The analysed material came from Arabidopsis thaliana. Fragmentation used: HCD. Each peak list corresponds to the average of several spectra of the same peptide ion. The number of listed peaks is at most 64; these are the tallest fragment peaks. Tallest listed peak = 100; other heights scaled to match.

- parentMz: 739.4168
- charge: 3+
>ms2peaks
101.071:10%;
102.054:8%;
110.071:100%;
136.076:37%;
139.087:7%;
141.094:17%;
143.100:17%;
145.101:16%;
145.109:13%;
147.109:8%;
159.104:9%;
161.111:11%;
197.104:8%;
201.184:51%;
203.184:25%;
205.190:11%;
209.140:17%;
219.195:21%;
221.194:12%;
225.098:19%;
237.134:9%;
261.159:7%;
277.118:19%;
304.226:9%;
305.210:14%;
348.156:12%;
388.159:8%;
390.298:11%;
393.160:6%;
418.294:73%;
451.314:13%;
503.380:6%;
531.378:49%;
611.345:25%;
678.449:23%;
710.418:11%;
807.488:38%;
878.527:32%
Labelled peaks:
- y1 +K(itraq8), 451.31
- y2 +C(cam), 611.35
- y3 +V, 710.42
- b1 +(itraq8)-L, 418.29
- b2 +L, 531.38
- b3 +F, 678.45
- b4 +E, 807.49
- b5 +A, 878.53
- a1, 390.30
- a2, 503.38
- internal SH-CO, 197.10
- internal HV-CO, 209.14
- internal SH, 225.10
- internal HV, 237.13
- internal LF, 261.16
- internal FE, 277.12
- internal FEA, 348.16
- internal YSH, 388.16
- immonium Q, 101.07
- immonium E, 102.05
- immonium H, 110.07
- immonium Y, 136.08
- cleaved tag, 305.21
Candidates, best first:
- (itraq8)-LLFEALQYSHVC(cam)K(itraq8), probability 99%
Molecular formula: C88[13C]14H162N24[15N]2O26S | Monoisotopic mass: 2215.2285 Da | Explained intensity: 70% | Source protein: Sedoheptulose-1,7-bisphosphatase, chloroplastic (At3g55800, P46283) | Residues the ladder does not order: L6-H10